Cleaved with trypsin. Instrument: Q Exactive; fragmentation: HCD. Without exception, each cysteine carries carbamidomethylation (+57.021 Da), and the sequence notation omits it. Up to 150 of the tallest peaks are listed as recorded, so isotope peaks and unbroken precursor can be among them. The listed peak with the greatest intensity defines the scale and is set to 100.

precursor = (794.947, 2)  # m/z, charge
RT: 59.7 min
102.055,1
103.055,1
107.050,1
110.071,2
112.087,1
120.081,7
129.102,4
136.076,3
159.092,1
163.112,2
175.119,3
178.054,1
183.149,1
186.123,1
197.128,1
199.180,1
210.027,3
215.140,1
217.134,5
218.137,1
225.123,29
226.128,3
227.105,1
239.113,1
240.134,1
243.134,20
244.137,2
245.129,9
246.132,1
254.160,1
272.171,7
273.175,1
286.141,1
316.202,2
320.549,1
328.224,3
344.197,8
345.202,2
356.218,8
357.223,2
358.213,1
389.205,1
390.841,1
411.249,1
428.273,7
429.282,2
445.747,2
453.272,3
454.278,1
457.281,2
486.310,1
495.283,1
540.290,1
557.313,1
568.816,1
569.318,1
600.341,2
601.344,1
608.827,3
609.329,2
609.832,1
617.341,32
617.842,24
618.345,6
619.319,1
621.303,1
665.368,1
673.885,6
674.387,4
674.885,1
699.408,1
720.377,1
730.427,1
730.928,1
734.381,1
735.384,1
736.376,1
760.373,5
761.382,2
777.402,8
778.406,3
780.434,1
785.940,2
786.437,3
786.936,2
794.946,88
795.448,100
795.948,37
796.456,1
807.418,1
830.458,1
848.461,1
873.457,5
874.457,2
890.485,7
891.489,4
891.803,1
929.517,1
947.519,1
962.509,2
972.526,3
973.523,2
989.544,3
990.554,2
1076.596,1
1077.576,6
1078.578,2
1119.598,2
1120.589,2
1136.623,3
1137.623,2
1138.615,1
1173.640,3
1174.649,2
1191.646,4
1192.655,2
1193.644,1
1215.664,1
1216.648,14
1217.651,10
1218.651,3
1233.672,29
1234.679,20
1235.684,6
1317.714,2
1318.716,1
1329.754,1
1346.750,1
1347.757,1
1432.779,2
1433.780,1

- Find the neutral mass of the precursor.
  Taking the proton mass 1.00728 off the m/z and then multiplying by 2 gives 1587.879 Da.

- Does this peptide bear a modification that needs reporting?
  Yes, this peptide has acetylation on the N-terminus.

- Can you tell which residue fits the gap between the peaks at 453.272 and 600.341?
  The residue mass of phenylalanine (F) is 147.068, which matches the gap of 147.069.

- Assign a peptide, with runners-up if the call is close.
  (ac)-SLLPFVLGYERPR [99%]

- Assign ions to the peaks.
  175.119: y1, 272.171: y2, 428.273: y3, 557.313: y4, 720.377: y5, 777.402: y6, 389.205: y6^2+, 890.485: y7, 445.747: y7^2+, 989.544: y8, 495.283: y8^2+, 1136.623: y9, 568.816: y9^2+, 1233.672: y10, 617.341: y10^2+, 1346.750: y11, 673.885: y11^2+, 730.427: y12^2+, 243.134: b2, 356.218: b3, 453.272: b4, 600.341: b5, 699.408: b6, 1317.714: b11, 254.160: y2-H2O, 411.249: y3-NH3, 540.290: y4-NH3, 760.373: y6-NH3, 873.457: y7-NH3, 972.526: y8-NH3, 1119.598: y9-NH3, 1215.664: y10-H2O, 1216.648: y10-NH3, 608.827: y10-NH3^2+, 665.368: y11-NH3^2+, 225.123: b2-H2O, 102.055: a1, 215.140: a2, 328.224: a3, 785.940: precursor-H2O^2+, 786.437: precursor-NH3^2+, 794.946: precursor^2+, 217.134: PF-CO internal, 245.129: PF internal, 344.197: PFV internal, 358.213: LPF internal, 457.281: LPFV internal, 112.087: imm R-NH3, 120.081: imm F, 136.076: imm Y, 218.137: PF-CO internal iso1, 226.128: b2-H2O iso1, 244.137: b2 iso1, 246.132: PF internal iso1, 273.175: y2 iso1, 345.202: PFV internal iso1, 357.223: b3 iso1, 454.278: b4 iso1, 569.318: y9^2+ iso1, 601.344: b5 iso1, 609.329: y10-NH3^2+ iso1, 609.832: y10-NH3^2+ iso2, 617.842: y10^2+ iso1, 618.345: y10^2+ iso2, 674.387: y11^2+ iso1, 674.885: y11^2+ iso2, 730.928: y12^2+ iso1, 761.382: y6-NH3 iso1, 778.406: y6 iso1, 786.936: precursor-NH3^2+ iso1, 795.448: precursor^2+ iso1, 795.948: precursor^2+ iso2, 796.456: precursor^2+ iso3, 874.457: y7-NH3 iso1, 891.489: y7 iso1, 973.523: y8-NH3 iso1, 990.554: y8 iso1, 1137.623: y9 iso1, 1217.651: y10-NH3 iso1, 1218.651: y10-NH3 iso2, 1234.679: y10 iso1, 1235.684: y10 iso2, 1318.716: b11 iso1, 1347.757: y11 iso1

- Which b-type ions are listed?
  b2, b3, b4, b5, b6 and b11.